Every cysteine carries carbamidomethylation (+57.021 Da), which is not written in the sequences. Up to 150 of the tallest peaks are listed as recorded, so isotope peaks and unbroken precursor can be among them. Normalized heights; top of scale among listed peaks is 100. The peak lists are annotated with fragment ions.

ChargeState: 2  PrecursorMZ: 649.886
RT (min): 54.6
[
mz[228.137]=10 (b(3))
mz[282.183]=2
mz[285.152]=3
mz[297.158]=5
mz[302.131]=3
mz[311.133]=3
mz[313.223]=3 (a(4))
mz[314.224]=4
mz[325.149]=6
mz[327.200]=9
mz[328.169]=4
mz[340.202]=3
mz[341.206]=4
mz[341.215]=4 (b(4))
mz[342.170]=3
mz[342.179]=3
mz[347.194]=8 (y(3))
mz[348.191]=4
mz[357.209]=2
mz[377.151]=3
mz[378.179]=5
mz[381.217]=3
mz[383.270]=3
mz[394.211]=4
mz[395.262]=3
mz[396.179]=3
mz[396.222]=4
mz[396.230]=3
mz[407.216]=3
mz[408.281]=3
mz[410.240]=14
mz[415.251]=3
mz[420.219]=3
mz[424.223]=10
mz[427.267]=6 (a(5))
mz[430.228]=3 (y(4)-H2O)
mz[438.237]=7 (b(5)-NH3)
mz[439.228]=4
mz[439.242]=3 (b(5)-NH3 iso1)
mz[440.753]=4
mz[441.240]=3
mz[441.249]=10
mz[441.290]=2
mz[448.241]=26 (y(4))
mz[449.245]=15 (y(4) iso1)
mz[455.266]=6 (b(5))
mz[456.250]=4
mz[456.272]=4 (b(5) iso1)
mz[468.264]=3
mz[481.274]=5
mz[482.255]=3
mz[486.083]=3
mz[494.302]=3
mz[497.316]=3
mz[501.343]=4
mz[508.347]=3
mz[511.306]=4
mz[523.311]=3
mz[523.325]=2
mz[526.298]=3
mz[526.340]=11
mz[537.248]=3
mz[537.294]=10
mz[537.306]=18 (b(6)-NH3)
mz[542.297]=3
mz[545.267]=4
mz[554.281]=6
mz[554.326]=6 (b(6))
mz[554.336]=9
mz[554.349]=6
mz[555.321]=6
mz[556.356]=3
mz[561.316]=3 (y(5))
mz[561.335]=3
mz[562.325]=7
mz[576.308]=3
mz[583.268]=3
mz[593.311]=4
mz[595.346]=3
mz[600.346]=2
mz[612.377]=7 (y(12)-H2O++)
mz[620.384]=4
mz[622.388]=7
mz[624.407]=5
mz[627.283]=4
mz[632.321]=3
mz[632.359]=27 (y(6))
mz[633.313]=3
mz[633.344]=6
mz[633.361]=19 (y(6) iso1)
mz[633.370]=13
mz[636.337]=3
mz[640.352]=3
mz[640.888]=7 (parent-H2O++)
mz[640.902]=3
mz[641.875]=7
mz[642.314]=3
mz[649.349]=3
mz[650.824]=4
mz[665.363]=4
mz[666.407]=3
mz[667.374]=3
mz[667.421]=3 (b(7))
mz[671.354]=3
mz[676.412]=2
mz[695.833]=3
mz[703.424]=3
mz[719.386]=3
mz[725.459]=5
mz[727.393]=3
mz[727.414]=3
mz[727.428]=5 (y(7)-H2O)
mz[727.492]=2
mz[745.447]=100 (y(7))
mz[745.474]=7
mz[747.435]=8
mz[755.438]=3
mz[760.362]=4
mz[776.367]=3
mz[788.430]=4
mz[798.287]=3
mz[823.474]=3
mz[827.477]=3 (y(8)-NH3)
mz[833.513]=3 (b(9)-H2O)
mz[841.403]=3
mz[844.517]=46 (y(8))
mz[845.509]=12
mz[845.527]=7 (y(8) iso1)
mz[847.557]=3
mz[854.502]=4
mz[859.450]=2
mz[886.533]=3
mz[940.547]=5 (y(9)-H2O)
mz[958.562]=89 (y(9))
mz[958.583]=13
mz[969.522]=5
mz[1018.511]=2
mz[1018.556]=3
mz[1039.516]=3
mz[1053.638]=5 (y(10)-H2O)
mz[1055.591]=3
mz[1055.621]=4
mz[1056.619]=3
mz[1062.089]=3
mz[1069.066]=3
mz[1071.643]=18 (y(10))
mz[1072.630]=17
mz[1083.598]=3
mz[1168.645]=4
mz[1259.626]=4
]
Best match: GGILNVLALTAEK, 0.99
Matched intensity: 47%
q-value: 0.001

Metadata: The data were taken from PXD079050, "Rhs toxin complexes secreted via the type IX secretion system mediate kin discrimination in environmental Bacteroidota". Organism(s): Chryseobacterium nematophagum. Proteins were digested with trypsin. MS instrument: timsTOF HT.